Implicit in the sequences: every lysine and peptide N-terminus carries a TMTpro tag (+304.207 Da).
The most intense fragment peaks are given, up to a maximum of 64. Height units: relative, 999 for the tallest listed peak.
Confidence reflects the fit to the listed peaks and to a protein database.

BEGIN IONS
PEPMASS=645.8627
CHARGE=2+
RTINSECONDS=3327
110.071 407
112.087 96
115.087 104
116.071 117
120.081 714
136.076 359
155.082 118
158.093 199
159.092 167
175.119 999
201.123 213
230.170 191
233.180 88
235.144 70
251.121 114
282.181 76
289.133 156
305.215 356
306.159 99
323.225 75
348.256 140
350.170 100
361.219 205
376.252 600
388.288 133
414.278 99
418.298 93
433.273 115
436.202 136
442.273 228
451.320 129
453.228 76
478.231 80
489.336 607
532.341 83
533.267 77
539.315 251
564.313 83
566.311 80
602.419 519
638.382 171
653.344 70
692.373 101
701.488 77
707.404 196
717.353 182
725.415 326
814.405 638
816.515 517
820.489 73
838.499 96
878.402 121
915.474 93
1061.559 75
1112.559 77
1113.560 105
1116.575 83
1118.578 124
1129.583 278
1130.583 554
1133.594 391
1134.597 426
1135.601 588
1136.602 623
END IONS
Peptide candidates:
1. AYVSLFMR (99%)
PTMs: only the fixed ones
Elemental formula: C54[13C]7H96N12[15N]2O14S
Monoisotopic mass: 1289.7127 Da
Matched intensity: 37%
Backbone bonds with an ion: 7 of 7
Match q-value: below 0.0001
Measured neutral mass: 1289.711 Da
Order taken from the database: none
Fragment ions: 112.09 Imm-R-NH3 | 120.08 Imm-F | 136.08 Imm-Y | 158.09 y1-NH3 | 175.12 y1 | 289.13 y2-NH3 | 305.22 intact tag | 306.16 y2 | 348.26 a1 | 350.17 int. YVS | 376.25 b1 | 436.20 y3-NH3 | 453.23 y3 | 539.32 b2 | 566.31 y4 | 638.38 b3 | 653.34 y5 | 707.40 b4-H2O | 725.42 b4 | 820.49 b5-H2O | 838.50 b5 | 915.47 y7

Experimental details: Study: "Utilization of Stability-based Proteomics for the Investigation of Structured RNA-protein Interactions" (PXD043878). The specimen is from Homo sapiens. Conditions of this sample: strain: LNCaP; material: nuclear lysate. The digesting enzyme was trypsin. The spectra come from Orbitrap Exploris 480, and fragmentation was by HCD.